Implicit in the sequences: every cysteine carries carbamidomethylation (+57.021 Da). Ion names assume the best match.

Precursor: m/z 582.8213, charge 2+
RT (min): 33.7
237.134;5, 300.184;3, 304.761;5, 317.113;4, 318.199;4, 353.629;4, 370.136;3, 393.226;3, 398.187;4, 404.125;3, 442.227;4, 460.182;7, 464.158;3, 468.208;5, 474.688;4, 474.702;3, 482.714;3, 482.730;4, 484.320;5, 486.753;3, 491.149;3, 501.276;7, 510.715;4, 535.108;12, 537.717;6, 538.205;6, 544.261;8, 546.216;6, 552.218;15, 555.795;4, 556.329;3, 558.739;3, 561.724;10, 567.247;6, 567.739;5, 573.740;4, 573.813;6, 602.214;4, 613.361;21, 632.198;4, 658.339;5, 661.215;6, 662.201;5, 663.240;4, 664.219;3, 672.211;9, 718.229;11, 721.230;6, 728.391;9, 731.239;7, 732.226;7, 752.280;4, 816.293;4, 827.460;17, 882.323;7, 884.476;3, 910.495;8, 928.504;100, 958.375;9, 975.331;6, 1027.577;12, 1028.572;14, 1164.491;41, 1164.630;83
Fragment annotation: 928.50 (y8+); 1164.63 (prec+); 613.36 (y5+); 827.46 (y7+); 1028.57 (y9+ M+1); 1027.58 (y9+); 728.39 (y6+); 910.50 (y8-H2O+); 573.81 (prec-H2O++); 484.32 (y4+); 237.13 (b2+); 486.75 (b9-H2O++)
Match: HVTVDEVIPR
Posterior probability: 99%
Alternative assignments: none found
Mods: none
Molecular formula: C51H85N15O16
Matched intensity: 47%
Bond coverage: 6 of 9
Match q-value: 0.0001
Neutral mass: 1163.628 Da

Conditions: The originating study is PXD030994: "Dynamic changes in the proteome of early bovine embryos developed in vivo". Sample organism: Bos taurus. Digestion protease: trypsin. The peptides were measured on timsTOF Pro.